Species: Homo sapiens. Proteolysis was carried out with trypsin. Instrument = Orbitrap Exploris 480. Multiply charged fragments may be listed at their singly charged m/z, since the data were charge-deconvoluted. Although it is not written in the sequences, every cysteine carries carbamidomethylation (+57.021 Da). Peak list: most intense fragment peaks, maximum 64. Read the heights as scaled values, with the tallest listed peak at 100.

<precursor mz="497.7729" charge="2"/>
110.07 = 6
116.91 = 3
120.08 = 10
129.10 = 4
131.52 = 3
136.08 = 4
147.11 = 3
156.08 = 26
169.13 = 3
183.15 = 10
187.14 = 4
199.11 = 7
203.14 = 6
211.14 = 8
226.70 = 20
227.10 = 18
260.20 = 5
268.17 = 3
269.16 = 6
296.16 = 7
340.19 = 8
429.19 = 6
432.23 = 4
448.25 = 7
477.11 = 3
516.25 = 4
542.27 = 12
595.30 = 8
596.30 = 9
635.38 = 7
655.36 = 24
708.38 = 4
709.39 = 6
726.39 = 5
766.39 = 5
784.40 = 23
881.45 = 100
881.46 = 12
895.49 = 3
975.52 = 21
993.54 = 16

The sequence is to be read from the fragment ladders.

The precursor, m/z 497.7729 with charge state 2+, has neutral mass 993.531 Da.

The y ions, taken from the C-terminus, build up from water plus a proton (19.018):
y1 156.08: +137.06 = H
y2 269.16: +113.08 = L/I
y3 429.19: +160.03 = C(+57.02)
y4 542.27: +113.08 = L/I
y5 655.36: +113.09 = L/I
y6 784.40: +129.04 = E
y7 881.45: +97.05 = P
From the end of the y ladder to the whole peptide (MH+): 113.09 = L/I

With a proton (1.007) as the starting point, the b ladder from the N-terminus reads:
b2 211.14: +210.13 = a gap that fits L/I + P (order open)
b3 340.19: +129.05 = E
b(n) 726.39: +386.20 = a gap that this step does not resolve
Gap between the last b ion and the whole peptide (MH+, less water): 250.14 = a gap that fits H + L/I (order open)

The sequence assigned to this spectrum is LPEILCIH, and its computed mass is 993.532 Da. Telling L from I takes more than these masses.

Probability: 99%
Assignments: imm(H) 110.07; y1 156.08; a2 183.15; int(PE-CO) 199.11; b2 211.14; int(PE) 227.10; y2 269.16; b3 340.19; y3 429.19; y7-H2O++ 432.23; int(EILC) 516.25; y4 542.27; y5 655.36; b6-H2O 708.38; b6 726.39; y6-H2O 766.39; y6 784.40; y7 881.45